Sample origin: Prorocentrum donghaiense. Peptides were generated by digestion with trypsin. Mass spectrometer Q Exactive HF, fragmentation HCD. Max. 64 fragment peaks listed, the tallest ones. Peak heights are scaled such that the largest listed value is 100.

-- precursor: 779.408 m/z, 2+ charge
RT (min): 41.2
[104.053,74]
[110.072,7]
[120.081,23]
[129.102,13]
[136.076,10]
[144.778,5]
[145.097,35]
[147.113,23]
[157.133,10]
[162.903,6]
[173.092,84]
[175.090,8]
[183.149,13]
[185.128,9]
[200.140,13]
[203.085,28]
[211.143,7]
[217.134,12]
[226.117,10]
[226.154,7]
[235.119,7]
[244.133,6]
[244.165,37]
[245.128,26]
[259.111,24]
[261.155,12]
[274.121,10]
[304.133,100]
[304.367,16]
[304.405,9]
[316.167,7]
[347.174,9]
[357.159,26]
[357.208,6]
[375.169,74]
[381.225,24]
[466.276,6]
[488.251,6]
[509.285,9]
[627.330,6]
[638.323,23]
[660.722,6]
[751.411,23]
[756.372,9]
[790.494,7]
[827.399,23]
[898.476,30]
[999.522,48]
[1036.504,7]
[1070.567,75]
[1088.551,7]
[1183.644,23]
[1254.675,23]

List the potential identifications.
TAMAIATFLEQHPK, high, 99%

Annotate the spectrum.
y1 = 147.113; y2 = 244.165; y3 = 381.225; y4 = 509.285; y5 = 638.323; y6 = 751.411; y7 = 898.476; y8 = 999.522; y9 = 1070.567; y10 = 1183.644; y11 = 1254.675; b2 = 173.092; b3 = 304.133; b4 = 375.169; b5 = 488.251; y1-18 = 129.102; y2-18 = 226.154; b4-18 = 357.159; a2 = 145.097; a4 = 347.174; internal AI-28 = 157.133; internal AM-28 = 175.090; internal AI = 185.128; internal AM = 203.085; internal HP = 235.119; internal AMA = 274.121; internal MAI = 316.167; imm. M = 104.053; imm. H = 110.072; imm. F = 120.081

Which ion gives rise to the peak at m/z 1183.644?
For m/z 1183.644, the assignment is y10: the last 10 residues (IATFLEQHPK), charge 1+.

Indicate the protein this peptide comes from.
Cystathionine gamma-lyase (PCOR1329_LOCUS82712, A0ABN9YAU9, Prorocentrum cordatum), residues 295 to 308.